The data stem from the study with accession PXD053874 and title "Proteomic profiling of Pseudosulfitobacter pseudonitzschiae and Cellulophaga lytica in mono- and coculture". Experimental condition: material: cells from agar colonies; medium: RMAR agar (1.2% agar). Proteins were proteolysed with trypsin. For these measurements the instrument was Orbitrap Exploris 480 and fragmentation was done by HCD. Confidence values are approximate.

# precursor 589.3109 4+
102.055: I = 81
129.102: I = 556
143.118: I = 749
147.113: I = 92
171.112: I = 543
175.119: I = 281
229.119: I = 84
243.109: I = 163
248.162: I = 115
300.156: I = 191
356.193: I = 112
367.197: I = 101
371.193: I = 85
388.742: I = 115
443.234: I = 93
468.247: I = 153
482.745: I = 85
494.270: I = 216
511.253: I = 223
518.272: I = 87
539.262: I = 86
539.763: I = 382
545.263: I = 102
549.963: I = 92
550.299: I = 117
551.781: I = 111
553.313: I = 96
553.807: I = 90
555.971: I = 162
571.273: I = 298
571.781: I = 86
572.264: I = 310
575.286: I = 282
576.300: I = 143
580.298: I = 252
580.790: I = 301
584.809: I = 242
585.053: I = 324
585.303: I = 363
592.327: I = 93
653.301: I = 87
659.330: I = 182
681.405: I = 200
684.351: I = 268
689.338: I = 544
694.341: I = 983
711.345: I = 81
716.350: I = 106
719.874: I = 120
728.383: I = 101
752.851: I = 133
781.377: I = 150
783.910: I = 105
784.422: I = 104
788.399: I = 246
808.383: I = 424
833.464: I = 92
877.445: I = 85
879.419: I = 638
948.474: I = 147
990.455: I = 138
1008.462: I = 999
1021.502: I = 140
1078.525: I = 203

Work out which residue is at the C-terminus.
Arginine, R.

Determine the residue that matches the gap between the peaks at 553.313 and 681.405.
That is a gap of 128.092, so it matches lysine (K) (residue mass 128.095).

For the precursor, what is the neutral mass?
Taking the proton mass 1.00728 off the m/z and then multiplying by 4 gives 2353.214 Da.

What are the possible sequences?
EGRPIKIENNTDAKVNGSANAR - secure

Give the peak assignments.
  175.119 y1+
  518.272 y5+
  575.286 y6+
  689.338 y7+
  788.399 y8+
  494.270 y10++
  551.781 y11++
  659.330 y13++
  716.350 y14++
  553.313 b5+
  681.405 b6+
  684.351 b12++
  719.874 b13++
  783.910 b14++
  833.464 b15++
  555.971 b15+++
  388.742 b7-H2O++
  711.345 b13-NH3++
  102.055 a1+
  584.809 parent-H2O++++
  585.053 parent-NH3++++
  585.303 parent-NH3++++ isotope
Likely also present: AVEANPETYGK [z=2] - y1+ 147.113, b2+ 171.112, b3+ 300.156, y3+ 367.197, b4+ 371.193, y4+ 468.247, y6+ 694.341, y7+ 808.383, y8+ 879.419, y9+ 1008.462